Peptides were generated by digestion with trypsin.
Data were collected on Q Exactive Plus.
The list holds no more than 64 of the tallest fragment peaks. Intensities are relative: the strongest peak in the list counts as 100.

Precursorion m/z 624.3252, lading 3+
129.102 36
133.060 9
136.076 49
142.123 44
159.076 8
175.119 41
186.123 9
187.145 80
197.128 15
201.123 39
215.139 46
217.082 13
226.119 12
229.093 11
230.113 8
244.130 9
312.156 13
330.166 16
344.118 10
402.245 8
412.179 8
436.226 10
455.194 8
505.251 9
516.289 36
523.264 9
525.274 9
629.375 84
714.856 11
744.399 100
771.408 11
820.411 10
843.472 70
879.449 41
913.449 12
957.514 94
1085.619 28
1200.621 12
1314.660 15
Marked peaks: 175.119 y1, 402.245 y3, 516.289 y4, 629.375 y5, 744.399 y6, 843.472 y7, 957.514 y8, 1085.619 y9, 1200.621 y10, 1314.660 y11, 714.856 y12 2+, 771.408 y13 2+, 879.449 y15 2+, 215.139 b2, 330.166 b3, 820.411 y14-NH3 2+, 197.128 b2-H2O, 312.156 b3-H2O, 187.145 a2, 217.082 internal-TD, 229.093 internal-NN, 244.130 internal-DK, 344.118 internal-NND
Candidate peptides:
1) ITDINNDKNVDLNNIR (0.99)
PTMs: none; Elemental formula: C77H131N25O29; Calculated monoisotopic mass: 1869.9545 Da; Precursor error: -0.4 ppm; Share of listed intensity explained: 73%; Cleavages seen: 14 of 15; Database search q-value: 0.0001; Observed mass: 1869.954 Da; Stretches of unproven order: N14-I15